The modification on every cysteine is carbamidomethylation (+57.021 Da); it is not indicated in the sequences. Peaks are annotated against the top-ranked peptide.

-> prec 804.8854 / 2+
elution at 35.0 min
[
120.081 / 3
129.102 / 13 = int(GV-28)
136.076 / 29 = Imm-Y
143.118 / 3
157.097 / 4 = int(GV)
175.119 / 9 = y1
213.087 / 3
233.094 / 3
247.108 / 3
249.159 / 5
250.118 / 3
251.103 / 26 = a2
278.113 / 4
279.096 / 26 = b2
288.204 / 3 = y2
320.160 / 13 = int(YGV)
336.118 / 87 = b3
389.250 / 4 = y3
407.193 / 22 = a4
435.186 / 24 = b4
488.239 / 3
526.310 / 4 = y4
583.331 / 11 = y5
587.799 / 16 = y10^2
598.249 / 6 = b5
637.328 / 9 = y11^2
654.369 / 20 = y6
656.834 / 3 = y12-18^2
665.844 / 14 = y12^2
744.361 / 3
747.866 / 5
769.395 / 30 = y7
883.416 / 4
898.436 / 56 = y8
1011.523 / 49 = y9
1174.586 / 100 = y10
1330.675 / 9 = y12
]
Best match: DYGVYLEDAGHTLR
Confidence: 99%
Modified residues: none; Theoretical neutral mass: 1607.7580 Da; Error: -1.1 ppm; Share of listed intensity explained: 93%; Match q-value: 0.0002; Observed mass: 1607.756 Da; Order not fixed by the main ion series: D1-Y2

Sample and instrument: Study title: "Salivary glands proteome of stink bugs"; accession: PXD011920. Experimental condition: material: salivary glands (mature females); extract: soluble protein, trypsin digest. Proteolytic enzyme: trypsin. Acquisition was done on Q Exactive Plus.